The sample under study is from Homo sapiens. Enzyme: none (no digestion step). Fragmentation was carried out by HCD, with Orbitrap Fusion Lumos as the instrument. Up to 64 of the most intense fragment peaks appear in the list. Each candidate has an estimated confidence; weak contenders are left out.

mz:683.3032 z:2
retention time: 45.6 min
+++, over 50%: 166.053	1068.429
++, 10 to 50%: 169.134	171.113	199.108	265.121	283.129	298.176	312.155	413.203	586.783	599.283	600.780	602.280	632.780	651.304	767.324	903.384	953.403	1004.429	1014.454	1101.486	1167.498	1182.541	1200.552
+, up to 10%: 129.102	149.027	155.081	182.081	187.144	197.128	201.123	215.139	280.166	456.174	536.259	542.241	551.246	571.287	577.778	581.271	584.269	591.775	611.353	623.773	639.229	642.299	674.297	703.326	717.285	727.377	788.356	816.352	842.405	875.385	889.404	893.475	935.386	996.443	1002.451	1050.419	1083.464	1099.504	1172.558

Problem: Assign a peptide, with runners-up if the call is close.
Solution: TPVDWKDGDSVM(ox)
Confidence: secure
Lower-ranked matches: none

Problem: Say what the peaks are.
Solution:
166.053	y1
169.134	internal-PV-CO
171.113	a2
197.128	internal-PV
199.108	b2
201.123	y2-CH4SO
265.121	y2
280.166	b3-H2O
298.176	b3
312.155	internal-PVD
413.203	b4
542.241	b10-H2O 2+
551.246	b10 2+
571.287	a5
581.271	b5-H2O
591.775	b11-H2O 2+
599.283	b5
600.780	b11 2+
623.773	y11-H2O 2+
632.780	y11 2+
639.229	y6
651.304	precursor-CH4SO 2+
674.297	precursor-H2O 2+
703.326	y7-CH4SO
727.377	b6
767.324	y7
842.405	b7
889.404	y8-CH4SO
935.386	y8-H2O
953.403	y8
996.443	b9-H2O
1004.429	y9-CH4SO
1014.454	b9
1050.419	y9-H2O
1068.429	y9
1101.486	b10
1167.498	y10
1172.558	a11
1182.541	b11-H2O
1200.552	b11